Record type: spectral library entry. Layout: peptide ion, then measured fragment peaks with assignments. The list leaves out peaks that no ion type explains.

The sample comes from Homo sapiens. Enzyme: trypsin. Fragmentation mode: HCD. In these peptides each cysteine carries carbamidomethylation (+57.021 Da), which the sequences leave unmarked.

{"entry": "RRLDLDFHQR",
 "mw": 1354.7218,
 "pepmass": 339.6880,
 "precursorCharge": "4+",
 "m_z": [385.220, 110.072, 303.177, 220.622, 294.156, 271.164, 120.081, 440.237, 458.754, 175.119, 285.135, 286.151, 524.295, 327.706, 157.109, 285.643, 112.087, 376.706, 285.167, 702.332, 257.140, 335.432, 587.306, 262.651, 408.212],
 "ab": [100, 36, 35, 30, 29, 29, 23, 16, 10, 8, 6, 6, 5, 3, 3, 3, 3, 3, 3, 2, 2, 2, 2, 2, 2],
 "ion": ["b6²⁺", "imm(H)", "y2", "y3²⁺", "y4²⁺", "b4²⁺", "imm(F)", "y3", "b7²⁺", "y1", "FH internal", "y2-NH3", "b4-NH3", "b5²⁺", "b2²⁺", "y4-NH3²⁺", "imm(R-NH3)", "b6-NH3²⁺", "y2-H2O", "y5", "FH-CO internal", "prec-NH3⁴⁺", "y4", "b4-NH3²⁺", "y6²⁺"]}
Estimated confidence: confident

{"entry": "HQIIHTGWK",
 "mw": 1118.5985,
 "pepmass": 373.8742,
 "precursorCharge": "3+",
 "m_z": [110.072, 367.870, 491.262, 129.103, 492.293, 379.209, 159.092, 266.125, 130.087, 147.113, 628.322, 315.180, 390.214, 385.209, 361.198, 394.214, 473.256, 610.311, 305.658, 482.772, 314.663, 487.253, 249.099, 333.192, 365.704, 464.298, 741.406, 483.265, 239.114, 372.201],
 "ab": [100, 35, 23, 22, 21, 21, 18, 15, 13, 12, 10, 10, 9, 9, 8, 6, 6, 5, 5, 5, 5, 5, 4, 4, 4, 4, 3, 3, 3, 3],
 "ion": ["imm(H)", "prec-H2O³⁺", "y4", "y1-H2O", "b4", "b3", "imm(W)", "b2", "y1-NH3", "y1", "y5", "b5²⁺", "y3", "b7-H2O²⁺", "b3-H2O", "b7²⁺", "y4-H2O", "y5-H2O", "y5-H2O²⁺", "y8-H2O²⁺", "y5²⁺", "b8²⁺", "b2-NH3", "y2", "b6²⁺", "a4", "y6", "y8-NH3²⁺", "HT internal", "y3-H2O"]}
Estimated confidence: confident